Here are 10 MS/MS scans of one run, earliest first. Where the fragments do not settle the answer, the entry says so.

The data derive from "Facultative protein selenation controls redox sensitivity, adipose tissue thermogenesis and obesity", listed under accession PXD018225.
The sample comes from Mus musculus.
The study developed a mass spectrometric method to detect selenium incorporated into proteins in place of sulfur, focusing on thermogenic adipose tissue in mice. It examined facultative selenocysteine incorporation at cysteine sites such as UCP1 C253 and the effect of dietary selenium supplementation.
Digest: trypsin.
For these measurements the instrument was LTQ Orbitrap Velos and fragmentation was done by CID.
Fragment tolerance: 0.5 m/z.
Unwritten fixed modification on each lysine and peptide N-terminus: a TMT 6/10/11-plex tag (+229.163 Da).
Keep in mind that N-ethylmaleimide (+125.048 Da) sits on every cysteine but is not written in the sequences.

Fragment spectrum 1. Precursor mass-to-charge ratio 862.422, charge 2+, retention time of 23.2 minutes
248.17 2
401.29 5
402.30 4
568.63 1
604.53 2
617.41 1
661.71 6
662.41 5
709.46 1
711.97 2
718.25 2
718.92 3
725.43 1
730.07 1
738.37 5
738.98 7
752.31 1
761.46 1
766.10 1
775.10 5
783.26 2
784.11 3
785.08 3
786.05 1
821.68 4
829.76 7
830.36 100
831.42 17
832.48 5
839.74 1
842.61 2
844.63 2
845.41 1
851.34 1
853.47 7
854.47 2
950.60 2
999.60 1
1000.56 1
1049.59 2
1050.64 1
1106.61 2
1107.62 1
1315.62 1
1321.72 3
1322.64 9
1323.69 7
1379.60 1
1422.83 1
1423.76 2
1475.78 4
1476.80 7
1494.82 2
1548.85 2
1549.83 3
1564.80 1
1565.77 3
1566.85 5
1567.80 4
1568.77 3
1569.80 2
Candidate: ATTDGGDGTSSEQIR (prob. 35%); else other (prob. 65%)
Observed mass: 1722.829 Da
Peaks accounted for: y13^2 at 661.71 | b7-17 at 830.36 | b7-17+i at 831.42 | p-18^2 at 853.47 | y13 at 1322.64 | y13+i at 1323.69 | b14 at 1549.83

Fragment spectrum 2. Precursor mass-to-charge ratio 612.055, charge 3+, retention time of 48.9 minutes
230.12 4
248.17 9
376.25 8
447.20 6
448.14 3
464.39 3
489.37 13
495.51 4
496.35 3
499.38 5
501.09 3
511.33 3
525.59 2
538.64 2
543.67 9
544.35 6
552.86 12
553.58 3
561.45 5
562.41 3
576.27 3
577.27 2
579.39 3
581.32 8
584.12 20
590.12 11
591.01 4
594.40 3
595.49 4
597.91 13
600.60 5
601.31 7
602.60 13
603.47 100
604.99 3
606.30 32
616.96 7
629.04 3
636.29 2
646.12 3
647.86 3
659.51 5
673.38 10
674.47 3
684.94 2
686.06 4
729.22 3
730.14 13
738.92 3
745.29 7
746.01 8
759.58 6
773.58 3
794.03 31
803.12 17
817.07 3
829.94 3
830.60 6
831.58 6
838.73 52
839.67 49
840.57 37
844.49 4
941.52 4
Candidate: NIDMTKALLK (prob. 55%); else other (prob. 45%)
Observed mass: 1833.143 Da
Peaks accounted for: y1 at 376.25 | y2 at 489.37 | a3 at 544.35 | b6^2 at 581.32 | y3 at 602.60 | p-18^3 at 606.30 | b7^2 at 616.96 | y4 or b8^2 at 673.38 | b9^2 at 730.14 | y9^2 at 746.01

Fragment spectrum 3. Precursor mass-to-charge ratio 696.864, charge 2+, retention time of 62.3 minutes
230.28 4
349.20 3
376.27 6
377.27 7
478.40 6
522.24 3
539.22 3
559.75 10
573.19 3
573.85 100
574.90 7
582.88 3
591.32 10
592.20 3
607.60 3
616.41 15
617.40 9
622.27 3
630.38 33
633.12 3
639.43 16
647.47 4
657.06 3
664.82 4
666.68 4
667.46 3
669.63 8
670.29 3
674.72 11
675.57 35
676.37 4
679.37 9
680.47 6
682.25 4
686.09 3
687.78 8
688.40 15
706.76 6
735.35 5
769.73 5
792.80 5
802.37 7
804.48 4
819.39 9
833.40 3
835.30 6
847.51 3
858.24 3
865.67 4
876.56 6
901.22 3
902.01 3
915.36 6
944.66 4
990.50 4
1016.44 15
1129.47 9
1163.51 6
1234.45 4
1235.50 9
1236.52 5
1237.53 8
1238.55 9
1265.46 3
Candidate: FTICGNRID (prob. 98%)
Monoisotopic mass: 1391.7070 Da
Backbone bonds with an ion: 7 of 8
Observed mass: 1391.713 Da
Peaks accounted for: a1 at 349.20 | b1 at 377.27 | b7^2 at 573.85 | b3 at 591.32 | b3+i at 592.20 | b8^2 at 630.38 | p-18^2 at 687.78 | b4 at 819.39 | y7 at 915.36 | b6 at 990.50 | y8 at 1016.44 | b7-17 at 1129.47

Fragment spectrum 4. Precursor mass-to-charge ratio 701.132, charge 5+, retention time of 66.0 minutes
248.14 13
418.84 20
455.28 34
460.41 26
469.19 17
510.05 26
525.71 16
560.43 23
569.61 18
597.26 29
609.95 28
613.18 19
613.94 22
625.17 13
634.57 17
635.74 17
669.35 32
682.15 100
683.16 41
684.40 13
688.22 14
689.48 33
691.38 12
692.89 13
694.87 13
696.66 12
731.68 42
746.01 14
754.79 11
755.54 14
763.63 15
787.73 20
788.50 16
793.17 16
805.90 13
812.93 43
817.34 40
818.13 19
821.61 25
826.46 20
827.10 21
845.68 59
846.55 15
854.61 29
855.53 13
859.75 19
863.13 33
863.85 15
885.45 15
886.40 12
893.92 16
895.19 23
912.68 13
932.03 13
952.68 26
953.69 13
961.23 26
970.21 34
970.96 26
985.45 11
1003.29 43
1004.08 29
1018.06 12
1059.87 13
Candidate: unidentified
Observed mass: 3500.624 Da

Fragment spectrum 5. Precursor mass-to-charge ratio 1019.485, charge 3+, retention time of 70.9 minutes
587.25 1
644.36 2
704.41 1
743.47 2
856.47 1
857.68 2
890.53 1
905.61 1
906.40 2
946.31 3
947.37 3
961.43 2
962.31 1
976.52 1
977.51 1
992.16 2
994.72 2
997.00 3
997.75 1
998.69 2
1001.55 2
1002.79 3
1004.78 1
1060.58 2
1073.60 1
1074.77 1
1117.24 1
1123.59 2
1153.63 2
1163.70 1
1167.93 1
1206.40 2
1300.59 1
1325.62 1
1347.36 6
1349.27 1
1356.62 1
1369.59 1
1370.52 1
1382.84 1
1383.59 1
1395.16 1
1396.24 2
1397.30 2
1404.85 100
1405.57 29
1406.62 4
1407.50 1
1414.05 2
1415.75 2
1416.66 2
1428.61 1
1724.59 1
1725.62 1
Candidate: unidentified
Observed mass: 3055.433 Da

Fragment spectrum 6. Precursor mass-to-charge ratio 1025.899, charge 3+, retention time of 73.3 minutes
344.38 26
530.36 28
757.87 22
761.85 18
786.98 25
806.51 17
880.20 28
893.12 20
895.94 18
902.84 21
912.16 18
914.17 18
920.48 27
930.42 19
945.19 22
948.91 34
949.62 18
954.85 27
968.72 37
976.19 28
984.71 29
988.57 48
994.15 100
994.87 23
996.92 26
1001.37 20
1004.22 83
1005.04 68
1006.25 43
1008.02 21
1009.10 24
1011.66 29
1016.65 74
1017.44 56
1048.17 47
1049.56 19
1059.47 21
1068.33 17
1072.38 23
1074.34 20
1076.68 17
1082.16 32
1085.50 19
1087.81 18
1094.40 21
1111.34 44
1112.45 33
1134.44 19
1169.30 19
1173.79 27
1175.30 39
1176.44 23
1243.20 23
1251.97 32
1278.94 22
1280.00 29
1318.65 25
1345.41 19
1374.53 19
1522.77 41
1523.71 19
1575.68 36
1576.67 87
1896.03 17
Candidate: unassigned
Observed mass: 3074.675 Da

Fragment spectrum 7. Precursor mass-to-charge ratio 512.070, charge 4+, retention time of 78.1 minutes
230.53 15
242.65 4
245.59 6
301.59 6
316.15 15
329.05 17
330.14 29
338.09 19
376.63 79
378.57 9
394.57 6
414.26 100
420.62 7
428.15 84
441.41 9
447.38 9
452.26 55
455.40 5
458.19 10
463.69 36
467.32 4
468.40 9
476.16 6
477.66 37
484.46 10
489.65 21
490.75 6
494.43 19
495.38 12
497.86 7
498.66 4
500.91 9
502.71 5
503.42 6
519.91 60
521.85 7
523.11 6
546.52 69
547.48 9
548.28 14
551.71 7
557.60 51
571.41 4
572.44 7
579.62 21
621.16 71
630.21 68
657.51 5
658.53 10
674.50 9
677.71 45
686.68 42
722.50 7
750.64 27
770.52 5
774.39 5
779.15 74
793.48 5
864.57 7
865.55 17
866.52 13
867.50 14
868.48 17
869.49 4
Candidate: ALSRM[Oxidation]LNARQLGLK (prob. 75%); else other (prob. 25%)
Observed mass: 2044.251 Da
Peaks accounted for: y1 at 376.63 | y2 at 489.65 | y2+i at 490.75 | b11^3 at 500.91 | b12^3 at 519.91 | y3 at 546.52 | y3+i at 547.48 | b13^3 at 557.60 | b9-18^2 or y9^2 at 621.16 | b9^2 at 630.21 | b4 at 657.51 | b11^2 at 750.64 | b12^2 at 779.15

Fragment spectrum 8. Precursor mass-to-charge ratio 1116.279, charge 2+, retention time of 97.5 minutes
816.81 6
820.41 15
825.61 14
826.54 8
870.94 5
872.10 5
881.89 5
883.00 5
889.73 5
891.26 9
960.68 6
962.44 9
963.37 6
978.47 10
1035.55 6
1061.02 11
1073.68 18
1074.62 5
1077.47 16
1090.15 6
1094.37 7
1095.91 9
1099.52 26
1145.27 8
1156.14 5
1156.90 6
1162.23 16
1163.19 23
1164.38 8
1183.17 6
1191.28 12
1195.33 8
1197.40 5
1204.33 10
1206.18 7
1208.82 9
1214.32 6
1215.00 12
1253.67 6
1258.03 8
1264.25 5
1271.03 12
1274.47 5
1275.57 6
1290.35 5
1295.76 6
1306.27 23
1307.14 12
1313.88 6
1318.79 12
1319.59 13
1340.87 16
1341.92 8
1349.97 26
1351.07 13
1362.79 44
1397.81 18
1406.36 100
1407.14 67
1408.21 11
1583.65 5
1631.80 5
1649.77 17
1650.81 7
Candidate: unknown
Observed mass: 2230.543 Da

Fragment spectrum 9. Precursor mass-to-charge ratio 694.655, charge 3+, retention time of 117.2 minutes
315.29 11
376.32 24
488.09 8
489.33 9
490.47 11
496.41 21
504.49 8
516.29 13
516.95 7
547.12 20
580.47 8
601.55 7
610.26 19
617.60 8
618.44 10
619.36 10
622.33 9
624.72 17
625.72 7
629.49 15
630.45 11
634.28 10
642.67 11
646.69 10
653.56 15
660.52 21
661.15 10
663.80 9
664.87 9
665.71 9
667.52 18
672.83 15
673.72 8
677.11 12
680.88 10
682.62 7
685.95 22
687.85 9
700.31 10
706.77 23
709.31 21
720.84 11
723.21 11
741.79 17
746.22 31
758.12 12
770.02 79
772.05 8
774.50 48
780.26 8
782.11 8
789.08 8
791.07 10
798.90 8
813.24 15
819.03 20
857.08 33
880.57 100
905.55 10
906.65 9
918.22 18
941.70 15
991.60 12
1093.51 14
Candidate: no peptide assigned
Observed mass: 2080.943 Da

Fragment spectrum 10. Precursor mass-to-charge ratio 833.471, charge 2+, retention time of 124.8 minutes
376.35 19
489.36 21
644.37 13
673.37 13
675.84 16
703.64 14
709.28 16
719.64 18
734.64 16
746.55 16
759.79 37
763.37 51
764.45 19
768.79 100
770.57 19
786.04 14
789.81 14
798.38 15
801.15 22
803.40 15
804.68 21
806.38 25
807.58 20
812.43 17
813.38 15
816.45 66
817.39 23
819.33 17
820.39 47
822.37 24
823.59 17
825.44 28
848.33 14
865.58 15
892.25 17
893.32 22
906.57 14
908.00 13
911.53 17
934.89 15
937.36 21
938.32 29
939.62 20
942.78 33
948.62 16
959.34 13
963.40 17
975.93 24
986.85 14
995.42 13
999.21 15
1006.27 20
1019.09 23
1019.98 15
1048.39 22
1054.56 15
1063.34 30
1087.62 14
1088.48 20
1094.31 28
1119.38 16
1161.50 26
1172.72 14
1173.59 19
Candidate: no peptide assigned
Observed mass: 1664.927 Da